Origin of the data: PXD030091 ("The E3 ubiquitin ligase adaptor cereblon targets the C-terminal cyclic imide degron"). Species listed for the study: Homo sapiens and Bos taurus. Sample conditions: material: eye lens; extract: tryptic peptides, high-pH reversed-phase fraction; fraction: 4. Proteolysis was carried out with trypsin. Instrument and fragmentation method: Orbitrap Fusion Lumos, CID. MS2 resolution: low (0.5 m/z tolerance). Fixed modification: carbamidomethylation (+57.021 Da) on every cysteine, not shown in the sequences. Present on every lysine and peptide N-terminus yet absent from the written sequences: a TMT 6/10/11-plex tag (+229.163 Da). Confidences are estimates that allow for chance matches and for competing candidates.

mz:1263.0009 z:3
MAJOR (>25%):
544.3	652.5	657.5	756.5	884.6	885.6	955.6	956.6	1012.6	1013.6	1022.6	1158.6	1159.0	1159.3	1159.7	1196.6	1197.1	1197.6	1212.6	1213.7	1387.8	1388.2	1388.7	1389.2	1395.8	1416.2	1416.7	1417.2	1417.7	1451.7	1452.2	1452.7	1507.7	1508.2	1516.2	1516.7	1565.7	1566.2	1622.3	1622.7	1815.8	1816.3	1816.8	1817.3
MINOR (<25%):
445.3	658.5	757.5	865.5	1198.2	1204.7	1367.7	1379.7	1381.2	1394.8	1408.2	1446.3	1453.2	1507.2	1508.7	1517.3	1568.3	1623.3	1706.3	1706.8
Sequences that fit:
1. AGSVLVQAGPWVGYEQAN[Deamidated]CKGEQFVFEK, about even, 55%
2. AGSVLVQAGPWVGYEQ[Deamidated]ANCKGEQFVFEK, less likely, 35%
Annotated peaks (best match):
- 445.3: b3
- 544.3: b4
- 652.5: y3
- 657.5: b5
- 658.5: b5+i
- 756.5: b6
- 757.5: b6+i
- 865.5: y10^2
- 884.6: b7
- 885.6: b7+i
- 955.6: b8
- 956.6: b8+i
- 1012.6: b9
- 1013.6: b9+i
- 1022.6: y13^2
- 1197.1: y16^2
- 1212.6: y8
- 1381.2: b22^2
- 1388.7: y19^2
- 1394.8: b12
- 1416.7: y20^2
- 1451.7: b13
- 1452.2: y21^2
- 1516.7: y22^2
- 1566.2: y23^2
- 1568.3: b25^2
- 1622.3: y24^2